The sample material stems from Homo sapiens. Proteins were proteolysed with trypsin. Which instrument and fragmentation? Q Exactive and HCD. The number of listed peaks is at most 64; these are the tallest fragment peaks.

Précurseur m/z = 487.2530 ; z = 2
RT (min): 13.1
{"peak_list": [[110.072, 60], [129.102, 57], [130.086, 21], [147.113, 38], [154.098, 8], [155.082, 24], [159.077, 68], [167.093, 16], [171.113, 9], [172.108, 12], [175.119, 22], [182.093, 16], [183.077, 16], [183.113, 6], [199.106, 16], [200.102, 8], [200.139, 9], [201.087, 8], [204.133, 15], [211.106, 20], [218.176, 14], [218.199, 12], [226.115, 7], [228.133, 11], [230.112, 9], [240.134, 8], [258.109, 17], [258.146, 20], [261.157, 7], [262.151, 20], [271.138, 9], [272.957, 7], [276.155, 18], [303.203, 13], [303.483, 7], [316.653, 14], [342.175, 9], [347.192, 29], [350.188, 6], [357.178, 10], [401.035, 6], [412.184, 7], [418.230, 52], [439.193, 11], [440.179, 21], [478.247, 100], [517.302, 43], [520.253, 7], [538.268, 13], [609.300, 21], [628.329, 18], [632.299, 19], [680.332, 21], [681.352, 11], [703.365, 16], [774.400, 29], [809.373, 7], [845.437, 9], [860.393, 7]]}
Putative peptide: QAAE(+57.02)VAAEK (probable)
Modified residues: carbamidomethylation on E4; Elemental formula: C40H68N12O16; Monoisotopic mass: 972.4876 Da; Mass error: +3.9 ppm; Explained intensity: 57%; Cleavages seen: 8 of 8; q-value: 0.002
Interpreted peaks:
129.102 y1-H2O
130.086 y1-NH3
147.113 y1
171.113 int(VA)
172.108 a2
182.093 b2-H2O
183.077 b2-NH3
200.102 b2
201.087 int(AE)
230.112 int(AE(+57.02)-CO)
258.109 int(AE(+57.02))
258.146 y2-H2O
271.138 b3
276.155 y2
347.192 y3
357.178 int(AE(+57.02)V)
418.230 y4
439.193 b4-H2O
440.179 b4-NH3
478.247 precursor-H2O^2+
517.302 y5
538.268 b5-H2O
609.300 b6-H2O
680.332 b7-H2O
703.365 y6
774.400 y7
809.373 b8-H2O
845.437 y8